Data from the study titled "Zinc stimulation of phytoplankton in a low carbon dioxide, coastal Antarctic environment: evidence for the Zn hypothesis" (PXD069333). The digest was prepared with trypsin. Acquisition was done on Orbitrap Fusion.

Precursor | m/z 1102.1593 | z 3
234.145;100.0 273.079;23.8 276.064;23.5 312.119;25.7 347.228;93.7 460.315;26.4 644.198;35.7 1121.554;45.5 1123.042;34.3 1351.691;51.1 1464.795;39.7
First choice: EAEGC[Carbamidomethyl]DC[Carbamidomethyl]LQGFTM[Oxidation]THSLGGGTGSGM[Oxidation]GTLLISK (0.60)
Fragment assignments:
234.145,y2
347.228,y3
460.315,y4
1351.691,y15
1464.795,y16
1121.554,y23++
312.119,b3-H2O
644.198,b6-H2O
276.064,int. C[Carbamidomethyl]D